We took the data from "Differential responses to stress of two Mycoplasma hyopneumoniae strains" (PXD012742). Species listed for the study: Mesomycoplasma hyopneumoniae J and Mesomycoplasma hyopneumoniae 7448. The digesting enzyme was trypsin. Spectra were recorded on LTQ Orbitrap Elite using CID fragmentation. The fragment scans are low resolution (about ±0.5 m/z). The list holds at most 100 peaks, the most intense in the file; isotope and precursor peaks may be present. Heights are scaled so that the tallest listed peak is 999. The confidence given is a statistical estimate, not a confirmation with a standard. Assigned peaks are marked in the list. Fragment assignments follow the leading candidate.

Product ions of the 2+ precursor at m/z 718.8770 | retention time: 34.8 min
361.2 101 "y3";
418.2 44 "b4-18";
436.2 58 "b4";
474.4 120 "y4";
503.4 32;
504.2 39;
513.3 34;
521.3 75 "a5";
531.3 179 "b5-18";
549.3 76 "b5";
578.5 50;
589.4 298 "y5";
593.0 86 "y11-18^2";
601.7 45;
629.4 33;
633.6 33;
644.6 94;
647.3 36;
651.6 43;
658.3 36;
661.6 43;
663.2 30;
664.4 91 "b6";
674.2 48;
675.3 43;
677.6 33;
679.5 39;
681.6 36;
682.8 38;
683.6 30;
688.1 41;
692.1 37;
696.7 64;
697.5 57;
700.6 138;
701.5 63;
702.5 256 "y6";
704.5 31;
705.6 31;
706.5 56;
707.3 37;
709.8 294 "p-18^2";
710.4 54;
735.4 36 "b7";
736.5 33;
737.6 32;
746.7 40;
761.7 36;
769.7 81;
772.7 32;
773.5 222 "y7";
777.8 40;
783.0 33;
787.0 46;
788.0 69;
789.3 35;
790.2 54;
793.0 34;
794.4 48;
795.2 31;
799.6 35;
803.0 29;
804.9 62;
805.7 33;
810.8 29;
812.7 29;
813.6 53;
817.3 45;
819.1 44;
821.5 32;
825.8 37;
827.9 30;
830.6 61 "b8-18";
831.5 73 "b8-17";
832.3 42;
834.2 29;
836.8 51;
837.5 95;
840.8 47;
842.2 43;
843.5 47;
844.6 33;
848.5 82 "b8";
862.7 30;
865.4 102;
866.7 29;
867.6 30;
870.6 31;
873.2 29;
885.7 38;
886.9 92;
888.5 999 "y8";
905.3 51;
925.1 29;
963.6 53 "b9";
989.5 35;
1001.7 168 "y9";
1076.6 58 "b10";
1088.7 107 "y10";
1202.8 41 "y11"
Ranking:
#1 FSNSIDALDLSVR (almost certain)
Calculated mass: 1435.7307 Da; Error: +6.1 ppm; Intensity explained: 51%; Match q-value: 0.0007; Taxon: Mesomycoplasma hyopneumoniae; Order taken from the database: F1-S2, S11-R13